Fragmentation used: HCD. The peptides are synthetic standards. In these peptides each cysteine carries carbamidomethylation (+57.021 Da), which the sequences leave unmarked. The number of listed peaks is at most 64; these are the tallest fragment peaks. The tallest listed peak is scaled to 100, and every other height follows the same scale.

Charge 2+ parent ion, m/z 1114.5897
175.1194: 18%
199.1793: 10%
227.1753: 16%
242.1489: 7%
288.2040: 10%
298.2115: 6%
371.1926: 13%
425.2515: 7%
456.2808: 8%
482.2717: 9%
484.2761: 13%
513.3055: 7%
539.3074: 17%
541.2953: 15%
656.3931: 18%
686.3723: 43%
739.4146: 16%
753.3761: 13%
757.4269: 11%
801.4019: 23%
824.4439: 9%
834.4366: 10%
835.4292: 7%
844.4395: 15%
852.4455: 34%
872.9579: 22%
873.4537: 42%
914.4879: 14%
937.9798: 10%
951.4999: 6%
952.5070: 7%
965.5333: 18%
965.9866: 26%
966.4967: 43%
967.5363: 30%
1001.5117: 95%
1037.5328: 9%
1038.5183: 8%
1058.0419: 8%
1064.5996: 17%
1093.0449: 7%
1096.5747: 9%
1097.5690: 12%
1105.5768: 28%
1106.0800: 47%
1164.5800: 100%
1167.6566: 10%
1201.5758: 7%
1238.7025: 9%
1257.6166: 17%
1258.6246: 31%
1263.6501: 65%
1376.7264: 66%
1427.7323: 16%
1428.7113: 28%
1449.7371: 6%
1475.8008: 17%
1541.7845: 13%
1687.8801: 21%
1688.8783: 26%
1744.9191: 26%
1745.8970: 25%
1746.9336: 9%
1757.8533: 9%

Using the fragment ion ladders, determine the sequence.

The precursor ion at m/z 1114.5897 carries charge 2+, so its neutral mass is 2227.165 Da.

y series (read from the C-terminus; start 19.018, water plus a proton):
y1 175.1194: +156.1016 = R
y2 288.2040: +113.0846 = L/I
y 539.3074: +251.1034 = a gap that may be H + N (this step gives no order)
y 686.3723: +147.0649 = F
y 801.4019: +115.0296 = D
y 914.4879: +113.0860 = L/I
y 1001.5117: +87.0238 = S
y 1164.5800: +163.0683 = Y
y 1263.6501: +99.0701 = V
y 1376.7264: +113.0763 = L/I
y 1475.8008: +99.0744 = V
y 1687.8801: +212.0793 = a gap that may be D + P (this step gives no order)
y 1744.9191: +57.0390 = G
The last y ion falls 483.25 short of MH+, which corresponds to residues left unassigned

b series, read from the N-terminus, starting from a proton (1.007):
b2 227.1753: +226.1680 = perhaps L/I + L/I
b3 298.2115: +71.0362 = A
b 484.2761: +186.0646 = a gap that may be W, or A + D, or E + G (this step gives no order)
b 541.2953: +57.0192 = G
b 753.3761: +212.0808 = a gap that may be D + P (this step gives no order)
b 852.4455: +99.0694 = V
b 965.5333: +113.0878 = L/I
b 1064.5996: +99.0663 = V

These singly charged ions give only part of the sequence: {226.1680}A{186.0646}G{212.0808}VLVYSLDF{251.1034}LR. I and L are not distinguished.

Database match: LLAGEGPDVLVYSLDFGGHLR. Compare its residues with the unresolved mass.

226.1680: LL, 226.168 by calculation
186.0646: GE, 186.064 by calculation
212.0808: PD, 212.080 by calculation
251.1034: GGH, 251.102 by calculation
Calculated mass 2227.164 Da; observed 2227.165 Da.

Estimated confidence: high, 99%
Labelled peaks:
y1: 175.12
a2: 199.18
b2: 227.18
y2: 288.20
b3: 298.21
a5: 456.28
b5: 484.28
a6: 513.31
y5: 539.31
b6: 541.30
y6: 686.37
b8: 753.38
y7: 801.40
b9-18: 834.44
y15-18^2: 835.43
y15^2: 844.44
b9: 852.45
y16^2: 872.96
y16^2 M+1: 873.45
y8: 914.49
b10: 965.53
y18^2: 965.99
y18^2 M+1: 966.50
y9: 1001.51
y20^2: 1058.04
b11: 1064.60
precursor-18^2: 1105.58
precursor-17^2: 1106.08
y10: 1164.58
y11: 1263.65
y12: 1376.73
y13: 1475.80
y15: 1687.88
y15 M+1: 1688.88
y16: 1744.92
Probably co-isolated: GAIETYQEVASLPDVPADLLK (2+), giving b3 242.15, b4 371.19, y6 656.39, y11 1167.66, y12 1238.70